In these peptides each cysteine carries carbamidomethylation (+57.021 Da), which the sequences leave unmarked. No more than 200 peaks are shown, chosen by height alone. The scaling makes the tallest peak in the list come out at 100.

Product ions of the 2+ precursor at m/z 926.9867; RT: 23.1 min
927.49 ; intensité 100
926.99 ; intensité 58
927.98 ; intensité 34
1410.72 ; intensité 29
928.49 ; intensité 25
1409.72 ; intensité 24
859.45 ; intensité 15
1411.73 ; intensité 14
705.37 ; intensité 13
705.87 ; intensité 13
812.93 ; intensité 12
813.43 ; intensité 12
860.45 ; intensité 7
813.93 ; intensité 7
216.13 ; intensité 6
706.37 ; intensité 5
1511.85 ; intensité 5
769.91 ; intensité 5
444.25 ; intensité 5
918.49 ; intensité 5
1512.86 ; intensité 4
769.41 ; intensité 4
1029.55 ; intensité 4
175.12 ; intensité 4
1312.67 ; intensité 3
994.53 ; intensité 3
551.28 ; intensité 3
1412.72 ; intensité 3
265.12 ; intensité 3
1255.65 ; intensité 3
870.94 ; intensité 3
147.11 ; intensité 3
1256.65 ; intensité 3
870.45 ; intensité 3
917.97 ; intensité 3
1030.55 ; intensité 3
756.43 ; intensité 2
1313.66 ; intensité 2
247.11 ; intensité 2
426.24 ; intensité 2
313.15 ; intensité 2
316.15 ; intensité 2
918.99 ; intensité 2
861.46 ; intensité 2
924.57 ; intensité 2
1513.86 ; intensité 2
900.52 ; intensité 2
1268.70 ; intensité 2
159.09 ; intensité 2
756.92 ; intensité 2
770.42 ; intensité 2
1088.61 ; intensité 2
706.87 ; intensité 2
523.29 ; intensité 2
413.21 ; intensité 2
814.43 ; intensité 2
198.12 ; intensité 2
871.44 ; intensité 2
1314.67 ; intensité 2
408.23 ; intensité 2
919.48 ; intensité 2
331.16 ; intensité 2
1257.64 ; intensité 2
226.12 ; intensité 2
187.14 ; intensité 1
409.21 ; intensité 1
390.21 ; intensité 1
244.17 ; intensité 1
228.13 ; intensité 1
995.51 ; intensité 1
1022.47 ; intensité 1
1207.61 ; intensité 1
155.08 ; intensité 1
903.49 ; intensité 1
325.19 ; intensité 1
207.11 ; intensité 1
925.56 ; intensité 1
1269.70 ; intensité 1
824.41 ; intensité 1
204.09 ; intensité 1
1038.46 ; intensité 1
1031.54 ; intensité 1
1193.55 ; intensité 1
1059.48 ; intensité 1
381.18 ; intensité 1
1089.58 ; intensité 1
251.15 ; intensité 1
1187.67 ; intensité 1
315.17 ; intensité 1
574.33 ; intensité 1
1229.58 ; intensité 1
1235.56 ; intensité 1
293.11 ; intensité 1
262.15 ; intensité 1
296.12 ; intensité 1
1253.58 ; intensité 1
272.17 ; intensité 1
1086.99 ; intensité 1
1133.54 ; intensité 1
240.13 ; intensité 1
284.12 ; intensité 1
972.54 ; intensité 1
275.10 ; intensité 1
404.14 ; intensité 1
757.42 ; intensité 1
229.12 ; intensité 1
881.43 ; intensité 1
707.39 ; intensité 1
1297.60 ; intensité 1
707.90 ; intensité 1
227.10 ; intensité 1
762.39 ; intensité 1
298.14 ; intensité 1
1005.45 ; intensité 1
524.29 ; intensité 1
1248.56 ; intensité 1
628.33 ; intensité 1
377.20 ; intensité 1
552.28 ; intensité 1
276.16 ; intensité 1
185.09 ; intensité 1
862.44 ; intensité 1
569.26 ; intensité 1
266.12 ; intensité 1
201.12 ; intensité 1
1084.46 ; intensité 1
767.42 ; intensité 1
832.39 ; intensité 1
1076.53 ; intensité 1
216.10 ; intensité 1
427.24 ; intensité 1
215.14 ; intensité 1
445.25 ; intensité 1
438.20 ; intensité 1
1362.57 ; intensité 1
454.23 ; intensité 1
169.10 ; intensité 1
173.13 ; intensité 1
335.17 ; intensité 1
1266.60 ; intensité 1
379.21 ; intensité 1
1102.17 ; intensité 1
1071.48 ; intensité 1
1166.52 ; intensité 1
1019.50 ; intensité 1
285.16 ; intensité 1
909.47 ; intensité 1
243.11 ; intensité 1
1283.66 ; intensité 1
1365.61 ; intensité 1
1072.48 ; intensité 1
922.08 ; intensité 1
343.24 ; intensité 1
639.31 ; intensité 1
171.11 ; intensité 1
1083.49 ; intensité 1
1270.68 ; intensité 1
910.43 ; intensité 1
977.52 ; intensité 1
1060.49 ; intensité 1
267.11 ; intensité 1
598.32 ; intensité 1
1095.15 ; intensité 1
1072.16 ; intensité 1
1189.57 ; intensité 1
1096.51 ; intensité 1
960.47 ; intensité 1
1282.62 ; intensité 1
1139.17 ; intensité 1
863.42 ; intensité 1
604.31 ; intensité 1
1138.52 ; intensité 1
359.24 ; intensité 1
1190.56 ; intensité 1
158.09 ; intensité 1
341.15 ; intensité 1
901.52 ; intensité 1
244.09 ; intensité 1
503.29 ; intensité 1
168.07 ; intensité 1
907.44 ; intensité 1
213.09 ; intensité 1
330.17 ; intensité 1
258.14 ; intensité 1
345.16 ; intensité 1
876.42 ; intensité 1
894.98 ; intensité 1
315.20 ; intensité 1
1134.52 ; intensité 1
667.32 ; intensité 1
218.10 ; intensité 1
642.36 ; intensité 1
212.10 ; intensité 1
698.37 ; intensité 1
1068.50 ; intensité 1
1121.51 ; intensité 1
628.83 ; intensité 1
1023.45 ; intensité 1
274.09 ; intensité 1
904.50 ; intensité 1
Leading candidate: LN(+0.98)SKPGPEGLPGMALGASR, confident, 99%
Elemental formula: C79H133N23O26S; Monoisotopic mass: 1851.9513 Da; Intensity explained: 73%; Backbone bonds with an ion: 16 of 18; Species: Homo sapiens; Precursor neutral mass: 1851.959 Da; Order not shown by the fragments: P7-E8, G16-A17
Matched peaks:
int(PG)	155.08
y1-17	158.09
int(GL)	171.11
y1	175.12
int(SK-18)	198.12
a2	201.12
int(GAS)	216.10
int(SK)	216.13
int(PE)	227.10
b2	229.12
y2	262.15
int(GPE)	284.12
b3-18	298.14
int(N(+0.98)SK-18)	313.15
b3	316.15
int(GLPG)	325.19
int(N(+0.98)SK)	331.16
int(GPEG)	341.15
int(PGPE)	381.18
y4	390.21
b4-18	426.24
b4-18+i	427.24
int(PGPEG)	438.20
b4	444.25
b4+i	445.25
y5	503.29
b5-18	523.29
int(PGPEGL)	551.28
int(PGPEGL)+i	552.28
y6	574.33
b6	598.32
y13^2	628.33
y13^2+i	628.83
y7	705.37
y7+i	706.37
y8	762.39
y16^2	769.41
y16^2+i	769.91
y16^2+2i	770.42
y17^2	812.93
y17^2+i	813.43
y17^2+2i	813.93
y17^2+3i	814.43
b8	824.41
y9	859.45
y9+i	860.45
y9+2i	861.46
b9-18	863.42
y18^2	870.45
y18^2+i	870.94
y18^2+2i	871.44
b9	881.43
parent-18^2	917.97
parent^2	926.99
parent^2+i	927.49
parent^2+2i	927.98
b10	994.53
y11	1029.55
y11+i	1030.55
y13	1255.65
y13+i	1256.65
y14	1312.67
y14+i	1313.66
y14+2i	1314.67
y15	1409.72
y15+i	1410.72
y15+2i	1411.73
y15+3i	1412.72

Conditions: Biological source: Homo sapiens. The sample: strain: HEK293T; material: virus-like particles; genotype: GAG-A20 (TNFAIP3) bait; treatment: TNF stimulation. Cleaved with trypsin. Fragmentation = HCD.